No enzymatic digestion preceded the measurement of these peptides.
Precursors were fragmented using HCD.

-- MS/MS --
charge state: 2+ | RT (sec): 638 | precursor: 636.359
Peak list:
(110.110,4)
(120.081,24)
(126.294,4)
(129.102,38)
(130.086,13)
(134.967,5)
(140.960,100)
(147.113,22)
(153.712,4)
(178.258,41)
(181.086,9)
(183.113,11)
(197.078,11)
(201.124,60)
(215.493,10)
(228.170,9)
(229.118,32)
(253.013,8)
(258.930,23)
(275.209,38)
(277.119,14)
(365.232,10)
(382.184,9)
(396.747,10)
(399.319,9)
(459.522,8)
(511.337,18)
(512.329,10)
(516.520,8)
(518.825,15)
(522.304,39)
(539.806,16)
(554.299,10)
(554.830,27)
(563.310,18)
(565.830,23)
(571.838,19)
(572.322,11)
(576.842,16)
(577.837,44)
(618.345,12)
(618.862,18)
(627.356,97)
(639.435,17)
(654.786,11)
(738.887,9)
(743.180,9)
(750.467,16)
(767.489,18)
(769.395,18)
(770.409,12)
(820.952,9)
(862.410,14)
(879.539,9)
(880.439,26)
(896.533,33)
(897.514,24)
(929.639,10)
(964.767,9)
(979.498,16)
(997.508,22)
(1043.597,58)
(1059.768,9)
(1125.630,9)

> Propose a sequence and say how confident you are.
EVFEQKHVKK
Confidence in the match: 99%

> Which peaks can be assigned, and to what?
precursor-H2O^2 = 627.356, a2 = 201.124, y8 = 1043.597, y8^2 = 522.304, y2 = 275.209, y1-H2O = 129.102, y7 = 896.533, b2 = 229.118, b7-H2O = 880.439, imm. F = 120.081, b8 = 997.508, y1 = 147.113, y9^2 = 571.838, y4 = 511.337, y6 = 767.489, b9^2 = 563.310, y5 = 639.435, b8-H2O = 979.498, y6-NH3 = 750.467, int. FE = 277.119, y1-NH3 = 130.086, int. KHV = 365.232, b9-H2O^2 = 554.299, int. VK = 228.170, y9-NH3 = 1125.630

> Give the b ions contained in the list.
b2, b8 and b9.

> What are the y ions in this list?
y1, y2, y4, y5, y6, y7, y8 and y9.